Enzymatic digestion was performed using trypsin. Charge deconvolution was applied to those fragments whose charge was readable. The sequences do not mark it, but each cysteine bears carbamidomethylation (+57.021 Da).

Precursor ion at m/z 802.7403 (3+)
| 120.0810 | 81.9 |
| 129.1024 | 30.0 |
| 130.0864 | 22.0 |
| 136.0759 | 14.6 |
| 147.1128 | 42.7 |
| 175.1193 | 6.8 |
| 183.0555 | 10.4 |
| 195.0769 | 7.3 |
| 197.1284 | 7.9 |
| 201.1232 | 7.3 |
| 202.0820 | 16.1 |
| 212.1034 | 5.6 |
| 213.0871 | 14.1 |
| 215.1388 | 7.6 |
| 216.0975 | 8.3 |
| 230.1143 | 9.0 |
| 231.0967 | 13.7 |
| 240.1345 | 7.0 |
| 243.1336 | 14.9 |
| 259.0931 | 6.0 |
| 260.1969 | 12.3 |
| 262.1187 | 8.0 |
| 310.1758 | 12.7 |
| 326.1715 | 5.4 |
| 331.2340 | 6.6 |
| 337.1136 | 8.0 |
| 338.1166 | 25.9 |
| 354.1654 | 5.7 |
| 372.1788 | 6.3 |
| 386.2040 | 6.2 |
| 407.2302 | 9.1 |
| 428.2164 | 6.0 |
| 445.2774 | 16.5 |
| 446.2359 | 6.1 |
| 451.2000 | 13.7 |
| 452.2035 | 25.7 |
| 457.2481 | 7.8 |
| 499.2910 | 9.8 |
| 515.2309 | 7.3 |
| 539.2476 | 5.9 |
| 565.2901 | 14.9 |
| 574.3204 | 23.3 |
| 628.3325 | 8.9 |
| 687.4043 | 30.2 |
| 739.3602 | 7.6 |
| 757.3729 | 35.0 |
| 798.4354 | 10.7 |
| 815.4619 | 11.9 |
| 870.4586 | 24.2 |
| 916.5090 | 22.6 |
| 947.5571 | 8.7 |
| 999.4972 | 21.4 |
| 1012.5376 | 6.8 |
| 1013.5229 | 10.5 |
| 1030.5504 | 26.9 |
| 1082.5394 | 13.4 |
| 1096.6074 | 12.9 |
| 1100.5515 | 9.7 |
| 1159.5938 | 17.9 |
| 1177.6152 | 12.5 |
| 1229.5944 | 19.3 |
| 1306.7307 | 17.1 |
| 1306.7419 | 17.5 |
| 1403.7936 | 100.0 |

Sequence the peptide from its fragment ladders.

The 3+ precursor at m/z 802.7403 corresponds to a neutral mass of 2405.199 Da.

y series, read from the C-terminus, beginning at water plus a proton (19.018):
y1 147.1128: +128.0950 = K
y2 260.1969: +113.0841 = L/I
y3 331.2340: +71.0371 = A
y4 445.2774: +114.0434 = N
y5 574.3204: +129.0430 = E
y6 687.4043: +113.0839 = L/I
y7 815.4619: +128.0576 = Q
y8 916.5090: +101.0471 = T
y9 1030.5504: +114.0414 = N
y10 1177.6152: +147.0648 = F
Interval from the last y ion to the full peptide (MH+): 1228.59 = an unresolved gap

The b ions, taken from the N-terminus, build up from a proton (1.007):
b 386.2040: +385.1967 = an unresolved gap
b 499.2910: +113.0870 = L/I
b 628.3325: +129.0415 = E
b 757.3729: +129.0404 = E
b 870.4586: +113.0857 = L/I
b 999.4972: +129.0386 = E
b 1100.5515: +101.0543 = T
b 1229.5944: +129.0429 = E

That gives [385.1967]LEELETEFNTQLENALK; these steps do not settle the rest. Each L may be isoleucine.

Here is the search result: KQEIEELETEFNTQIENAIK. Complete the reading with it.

KQE accounts for the 385.1967 gap (calc. 385.196).
The whole peptide comes to 2405.196 Da, against 2405.199 measured.

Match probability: 0.99
Fragment assignments:
| m/z | ion |
|---|---|
| 120.0810 | b2-H2O²⁺ |
| 129.1024 | y1-H2O |
| 130.0864 | y1-NH3 |
| 147.1128 | y1 |
| 212.1034 | internal-TQ-H2O |
| 213.0871 | internal-ET-H2O |
| 215.1388 | internal-EI-CO |
| 216.0975 | internal-NT |
| 230.1143 | internal-TQ |
| 231.0967 | internal-ET |
| 240.1345 | b2-NH3 |
| 243.1336 | internal-EI |
| 259.0931 | internal-EE |
| 260.1969 | y2 |
| 262.1187 | internal-FN |
| 331.2340 | y3 |
| 354.1654 | internal-EIE-H2O |
| 372.1788 | internal-EIE |
| 386.2040 | b3 |
| 428.2164 | internal-IENA |
| 445.2774 | y4 |
| 499.2910 | b4 |
| 574.3204 | y5 |
| 628.3325 | b5 |
| 687.4043 | y6 |
| 739.3602 | b6-H2O |
| 757.3729 | b6 |
| 798.4354 | y7-NH3 |
| 815.4619 | y7 |
| 870.4586 | b7 |
| 916.5090 | y8 |
| 999.4972 | b8 |
| 1012.5376 | y9-H2O |
| 1013.5229 | y9-NH3 |
| 1030.5504 | y9 |
| 1082.5394 | b9-H2O |
| 1100.5515 | b9 |
| 1177.6152 | y10 |
| 1229.5944 | b10 |